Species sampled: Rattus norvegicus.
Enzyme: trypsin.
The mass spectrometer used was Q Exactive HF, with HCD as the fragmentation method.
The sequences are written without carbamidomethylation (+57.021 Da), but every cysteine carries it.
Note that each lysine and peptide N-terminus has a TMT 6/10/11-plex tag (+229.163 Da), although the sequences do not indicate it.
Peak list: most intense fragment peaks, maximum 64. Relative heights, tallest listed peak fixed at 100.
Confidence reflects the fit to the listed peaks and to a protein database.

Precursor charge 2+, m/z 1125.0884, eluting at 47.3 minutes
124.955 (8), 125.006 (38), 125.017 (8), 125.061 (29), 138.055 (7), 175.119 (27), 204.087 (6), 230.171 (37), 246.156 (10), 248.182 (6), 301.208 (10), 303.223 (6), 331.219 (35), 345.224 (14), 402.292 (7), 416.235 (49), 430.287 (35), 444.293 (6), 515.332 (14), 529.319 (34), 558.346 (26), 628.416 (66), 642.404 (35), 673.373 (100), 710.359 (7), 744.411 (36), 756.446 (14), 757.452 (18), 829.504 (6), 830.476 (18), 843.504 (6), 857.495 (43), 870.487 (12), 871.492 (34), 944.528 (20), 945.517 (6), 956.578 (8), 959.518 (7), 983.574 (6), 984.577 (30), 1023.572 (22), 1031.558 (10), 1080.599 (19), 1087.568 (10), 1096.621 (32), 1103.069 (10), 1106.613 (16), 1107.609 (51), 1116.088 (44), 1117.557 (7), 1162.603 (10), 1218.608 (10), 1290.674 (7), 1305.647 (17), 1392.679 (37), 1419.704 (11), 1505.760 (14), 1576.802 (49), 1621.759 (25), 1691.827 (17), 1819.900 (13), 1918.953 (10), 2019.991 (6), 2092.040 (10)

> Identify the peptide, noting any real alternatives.
  TVQDALSSMQESDIAVVAR (confident)

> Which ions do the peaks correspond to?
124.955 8 unassigned
125.006 38 unassigned
125.017 8 unassigned
125.061 29 unassigned
138.055 7 unassigned
175.119 27 y1
204.087 6 unassigned
230.171 37 intact tag
246.156 10 y2
248.182 6 unassigned
301.208 10 unassigned
303.223 6 a1
331.219 35 b1
345.224 14 y3
402.292 7 a2
416.235 49 unassigned
430.287 35 b2
444.293 6 y4
515.332 14 y5
529.319 34 unassigned
558.346 26 b3
628.416 66 y6
642.404 35 unassigned
673.373 100 b4
710.359 7 unassigned
744.411 36 b5
756.446 14 unassigned
757.452 18 unassigned
829.504 6 a6
830.476 18 y8
843.504 6 unassigned
857.495 43 b6
870.487 12 unassigned
871.492 34 unassigned
944.528 20 b7
945.517 6 unassigned
956.578 8 unassigned
959.518 7 y9
983.574 6 unassigned
984.577 30 unassigned
1023.572 22 unassigned
1031.558 10 b8
1080.599 19 unassigned
1087.568 10 y10
1096.621 32 unassigned
1103.069 10 unassigned
1106.613 16 unassigned
1107.609 51 unassigned
1116.088 44 p-H2O++
1117.557 7 unassigned
1162.603 10 b9
1218.608 10 y11
1290.674 7 unassigned
1305.647 17 y12
1392.679 37 y13
1419.704 11 b11
1505.760 14 y14
1576.802 49 y15
1621.759 25 b13
1691.827 17 y16
1819.900 13 y17
1918.953 10 y18
2019.991 6 unassigned
2092.040 10 unassigned

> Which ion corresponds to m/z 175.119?
The ion observed at m/z 175.119 is y1. It represents the last residue (R), charge 1+.

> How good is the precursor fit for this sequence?
Since the calculated m/z is 1125.0859, the error works out to +2.2 ppm.

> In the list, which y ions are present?
y1, y2, y3, y4, y5, y6, y8, y9, y10, y11, y12, y13, y14, y15, y16, y17 and y18.